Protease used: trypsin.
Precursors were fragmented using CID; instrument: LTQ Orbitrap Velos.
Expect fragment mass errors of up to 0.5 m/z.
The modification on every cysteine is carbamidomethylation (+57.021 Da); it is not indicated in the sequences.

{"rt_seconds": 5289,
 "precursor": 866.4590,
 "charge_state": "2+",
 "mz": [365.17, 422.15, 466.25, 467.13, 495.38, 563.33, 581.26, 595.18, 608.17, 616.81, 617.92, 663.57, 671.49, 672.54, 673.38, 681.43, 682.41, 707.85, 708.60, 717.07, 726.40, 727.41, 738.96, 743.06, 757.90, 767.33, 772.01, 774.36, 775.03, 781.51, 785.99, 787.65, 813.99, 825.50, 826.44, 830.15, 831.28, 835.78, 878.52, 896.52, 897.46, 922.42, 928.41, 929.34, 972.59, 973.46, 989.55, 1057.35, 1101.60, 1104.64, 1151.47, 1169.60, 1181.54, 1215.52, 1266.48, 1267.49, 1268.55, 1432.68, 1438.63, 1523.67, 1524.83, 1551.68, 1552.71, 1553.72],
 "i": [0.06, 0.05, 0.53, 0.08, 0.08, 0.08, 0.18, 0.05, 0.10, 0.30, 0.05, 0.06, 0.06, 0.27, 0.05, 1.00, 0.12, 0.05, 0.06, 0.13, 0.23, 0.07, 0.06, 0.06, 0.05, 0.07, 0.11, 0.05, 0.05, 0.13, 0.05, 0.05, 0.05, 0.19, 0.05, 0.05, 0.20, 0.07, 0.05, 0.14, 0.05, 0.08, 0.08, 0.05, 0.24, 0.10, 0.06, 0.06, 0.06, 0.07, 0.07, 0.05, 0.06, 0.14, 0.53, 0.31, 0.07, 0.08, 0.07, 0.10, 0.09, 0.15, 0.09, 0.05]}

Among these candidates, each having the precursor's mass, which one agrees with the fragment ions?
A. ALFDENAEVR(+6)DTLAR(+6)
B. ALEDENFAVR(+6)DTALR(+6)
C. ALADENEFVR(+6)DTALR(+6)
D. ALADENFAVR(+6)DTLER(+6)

Best fit: C

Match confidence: secure, 99%
Annotated peaks: {"365.17": "y3", "466.25": "y4", "581.26": "y5", "495.38": "y8^2", "616.81": "y10^2", "681.43": "y11^2", "738.96": "y12^2", "774.36": "y13^2", "831.28": "y14^2", "743.06": "b7", "1151.47": "b10", "1266.48": "b11", "1438.63": "b13", "1551.68": "b14", "563.33": "y5-H2O", "825.50": "y7-NH3", "1101.60": "y9-NH3", "1215.52": "y10-NH3", "672.54": "y11-H2O^2", "1523.67": "a14", "726.40": "y6-NH3 or b7-NH3", "467.13": "y4 iso1", "826.44": "y7-NH3 iso1", "1267.49": "b11 iso1", "1552.71": "b14 iso1"}